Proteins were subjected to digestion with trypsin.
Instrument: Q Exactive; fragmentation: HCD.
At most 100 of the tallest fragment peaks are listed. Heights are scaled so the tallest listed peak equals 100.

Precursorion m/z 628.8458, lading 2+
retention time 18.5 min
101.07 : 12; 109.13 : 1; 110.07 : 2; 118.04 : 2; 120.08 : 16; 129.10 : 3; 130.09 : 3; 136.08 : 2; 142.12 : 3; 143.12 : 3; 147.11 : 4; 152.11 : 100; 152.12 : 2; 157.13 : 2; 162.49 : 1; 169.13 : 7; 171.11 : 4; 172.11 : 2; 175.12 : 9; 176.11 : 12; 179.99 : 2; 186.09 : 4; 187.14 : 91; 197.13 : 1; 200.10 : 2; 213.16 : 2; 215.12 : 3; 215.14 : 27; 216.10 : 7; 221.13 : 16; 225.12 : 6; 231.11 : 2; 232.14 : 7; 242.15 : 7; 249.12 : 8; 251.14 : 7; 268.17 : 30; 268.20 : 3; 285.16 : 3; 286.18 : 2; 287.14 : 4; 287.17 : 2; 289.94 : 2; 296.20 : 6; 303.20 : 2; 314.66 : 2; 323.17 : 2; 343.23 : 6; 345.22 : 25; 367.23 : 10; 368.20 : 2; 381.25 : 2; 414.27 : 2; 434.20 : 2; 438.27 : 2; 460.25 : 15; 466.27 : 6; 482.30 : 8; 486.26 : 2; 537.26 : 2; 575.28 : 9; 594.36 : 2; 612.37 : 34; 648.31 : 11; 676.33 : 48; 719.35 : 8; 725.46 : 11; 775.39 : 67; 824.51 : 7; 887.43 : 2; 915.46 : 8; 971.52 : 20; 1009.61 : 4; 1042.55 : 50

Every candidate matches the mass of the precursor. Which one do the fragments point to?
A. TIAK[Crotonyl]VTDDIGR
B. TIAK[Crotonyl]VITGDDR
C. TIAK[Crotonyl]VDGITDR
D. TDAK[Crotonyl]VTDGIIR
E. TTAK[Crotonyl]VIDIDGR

Answer: A
Matched ions (b and y): 13 for A, 9 for B, 9 for C, 2 for D and 4 for E.

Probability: 99%
Annotated peaks: 143.12 [int IG-CO], 171.11 [int IG], 175.12 [y1], 187.14 [a2], 197.13 [b2-H2O], 215.12 [y2-NH3], 215.14 [b2], 232.14 [y2], 268.17 [b3-H2O], 268.20 [int K[Crotonyl]V-CO], 286.18 [b3], 296.20 [int K[Crotonyl]V], 345.22 [y3], 367.23 [int AK[Crotonyl]V], 381.25 [int IAK[Crotonyl]], 460.25 [y4], 482.30 [b4], 486.26 [y8^2+], 575.28 [y5], 676.33 [y6], 775.39 [y7], 971.52 [y8], 1042.55 [y9]